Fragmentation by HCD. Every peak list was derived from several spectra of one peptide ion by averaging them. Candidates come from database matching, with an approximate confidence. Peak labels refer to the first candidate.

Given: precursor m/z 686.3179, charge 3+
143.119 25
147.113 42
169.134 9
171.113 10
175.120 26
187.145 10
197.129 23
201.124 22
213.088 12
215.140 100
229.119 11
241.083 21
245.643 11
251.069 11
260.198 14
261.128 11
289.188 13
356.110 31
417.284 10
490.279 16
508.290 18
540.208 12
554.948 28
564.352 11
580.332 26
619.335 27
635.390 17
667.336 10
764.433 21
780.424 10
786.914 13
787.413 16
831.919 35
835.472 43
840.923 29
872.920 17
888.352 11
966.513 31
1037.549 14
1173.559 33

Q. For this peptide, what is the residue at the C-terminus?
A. K, lysine.

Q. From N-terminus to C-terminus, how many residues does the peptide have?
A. 19 residues long.

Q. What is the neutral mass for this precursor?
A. 2055.932 Da, where the mass equals 3 times (m/z − 1.00728).

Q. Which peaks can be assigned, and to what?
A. 147.113 = y1, 201.124 = y2-NH3, 241.083 = b2-NH3, 289.188 = y3, 356.110 = b3-NH3, 417.284 = y4, 540.208 = b5-H2O, 564.352 = y5, 635.390 = y6, 764.433 = y7, 835.472 = y8, 888.352 = b8-H2O, 966.513 = y9, 1037.549 = y10

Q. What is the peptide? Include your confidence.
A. QEDANFSNNAMAEAFKAAK, firm, 99%

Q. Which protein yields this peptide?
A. Small ribosomal subunit protein bS1 (rpsA, P0AG67), residues 537 to 555.